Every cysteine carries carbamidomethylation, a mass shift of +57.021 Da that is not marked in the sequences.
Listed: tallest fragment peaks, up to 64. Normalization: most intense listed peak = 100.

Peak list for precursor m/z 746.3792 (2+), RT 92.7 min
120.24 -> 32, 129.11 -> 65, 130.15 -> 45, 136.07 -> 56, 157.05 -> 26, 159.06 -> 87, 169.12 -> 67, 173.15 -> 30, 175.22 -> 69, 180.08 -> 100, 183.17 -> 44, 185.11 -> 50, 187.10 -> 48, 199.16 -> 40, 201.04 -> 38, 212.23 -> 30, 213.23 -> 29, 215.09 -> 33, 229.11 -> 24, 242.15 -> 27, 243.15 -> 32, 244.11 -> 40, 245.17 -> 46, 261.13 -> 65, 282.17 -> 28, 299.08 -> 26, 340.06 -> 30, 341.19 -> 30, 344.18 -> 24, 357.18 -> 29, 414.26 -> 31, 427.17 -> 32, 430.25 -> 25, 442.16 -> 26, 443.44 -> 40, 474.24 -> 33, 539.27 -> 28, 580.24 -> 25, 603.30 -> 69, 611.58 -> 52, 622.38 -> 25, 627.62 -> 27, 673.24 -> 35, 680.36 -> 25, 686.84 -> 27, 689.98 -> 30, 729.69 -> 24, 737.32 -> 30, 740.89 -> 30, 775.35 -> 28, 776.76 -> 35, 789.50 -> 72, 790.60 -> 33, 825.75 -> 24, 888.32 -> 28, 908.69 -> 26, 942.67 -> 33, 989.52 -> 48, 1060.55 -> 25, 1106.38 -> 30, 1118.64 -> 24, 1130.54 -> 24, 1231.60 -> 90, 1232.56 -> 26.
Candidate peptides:
1. LM(ox)LETVWEGLER (99%)
Share of listed intensity explained: 32%; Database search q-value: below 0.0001; Protein match: Polyketide synthase (pks, Q3L885); Location: 1650-1661; Order not shown by the fragments: G9-E11
Peak identities:
* 175.22 = y1
* 474.24 = y4
* 603.30 = y5
* 789.50 = y6
* 888.32 = y7
* 989.52 = y8
* 1118.64 = y9
* 1231.60 = y10
* 689.98 = y11 2+
* 261.13 = b2
* 157.05 = y1-H2O
* 243.15 = b2-H2O
* 357.18 = b3-NH3
* 737.32 = parent-H2O 2+
* 159.06 = imm W
* 790.60 = y6 isotope
* 1232.56 = y10 isotope

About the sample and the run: The biological material was derived from Mycolicibacterium smegmatis. The sample: material: whole cells; medium: Middlebrook 7H9; time: mid-exponential phase (OD600 0.8); genotype: wild type. Proteins were digested with trypsin. For these measurements the instrument was Orbitrap Fusion. Fragments were measured at unit resolution, so match them within 0.5 m/z.